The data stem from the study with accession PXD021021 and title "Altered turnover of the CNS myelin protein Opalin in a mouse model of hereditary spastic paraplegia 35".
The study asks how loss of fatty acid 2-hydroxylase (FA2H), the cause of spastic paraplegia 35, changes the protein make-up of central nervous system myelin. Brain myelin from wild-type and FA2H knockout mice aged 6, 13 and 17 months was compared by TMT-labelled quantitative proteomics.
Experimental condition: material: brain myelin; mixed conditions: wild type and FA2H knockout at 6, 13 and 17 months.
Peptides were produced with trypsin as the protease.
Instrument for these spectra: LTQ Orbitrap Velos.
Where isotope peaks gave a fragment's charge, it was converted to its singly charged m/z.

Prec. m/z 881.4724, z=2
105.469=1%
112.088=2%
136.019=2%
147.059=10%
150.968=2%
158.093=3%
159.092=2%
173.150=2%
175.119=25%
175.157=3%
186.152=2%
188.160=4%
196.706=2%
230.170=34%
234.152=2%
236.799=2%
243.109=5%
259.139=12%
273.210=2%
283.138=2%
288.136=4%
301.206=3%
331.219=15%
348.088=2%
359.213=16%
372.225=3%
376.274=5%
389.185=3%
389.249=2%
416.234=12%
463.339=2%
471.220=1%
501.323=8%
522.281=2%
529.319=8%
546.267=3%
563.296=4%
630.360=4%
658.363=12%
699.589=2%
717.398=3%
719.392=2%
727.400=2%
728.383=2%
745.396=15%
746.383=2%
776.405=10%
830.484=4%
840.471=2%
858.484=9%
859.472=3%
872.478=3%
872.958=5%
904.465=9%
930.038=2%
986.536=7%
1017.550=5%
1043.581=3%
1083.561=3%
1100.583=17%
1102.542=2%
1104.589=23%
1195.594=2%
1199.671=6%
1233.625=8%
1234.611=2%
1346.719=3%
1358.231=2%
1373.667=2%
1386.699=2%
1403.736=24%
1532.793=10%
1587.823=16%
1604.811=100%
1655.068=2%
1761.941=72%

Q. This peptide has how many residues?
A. Peptide length = 14 residues.

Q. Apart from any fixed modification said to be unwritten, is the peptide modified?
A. Yes. Modification(s): a TMT 6/10/11-plex tag on the N-terminus and propionamide on C11.

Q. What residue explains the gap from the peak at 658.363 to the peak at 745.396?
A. The observed gap, 87.033, agrees with the residue mass of serine (S), 87.032.

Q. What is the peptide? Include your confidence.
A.
  (tmt)-EGLESLQGGVC(pam)LTR - 0.99

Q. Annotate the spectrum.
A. {"y1": 175.119, "y3": 389.249, "y4": 563.296, "y6": 719.392, "y7": 776.405, "y8": 904.465, "y9": 1017.550, "y10": 1104.589, "y11": 1233.625, "y12": 1346.719, "y13": 1403.736, "b1": 359.213, "b2": 416.234, "b3": 529.319, "b4": 658.363, "b5": 745.396, "b6": 858.484, "b7": 986.536, "b9": 1100.583, "b13": 1587.823, "y1-NH3": 158.093, "y2-NH3": 259.139, "y3-NH3": 372.225, "y4-NH3": 546.267, "y13-NH3": 1386.699, "b6-H2O": 840.471, "b9-NH3": 1083.561, "a1": 331.219, "a3": 501.323, "a5": 717.398, "a6": 830.484, "p-H2O++": 872.478, "p-NH3++": 872.958, "p": 1761.941, "int. QGG": 243.109, "int. C(pam)L": 288.136, "int. C(pam)LT": 389.185, "imm. R-NH3": 112.088, "tag ion": 230.170}

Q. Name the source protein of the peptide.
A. Ephrin-B3 (Efnb3, O35393), residues 146 to 159.

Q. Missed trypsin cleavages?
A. No site was missed.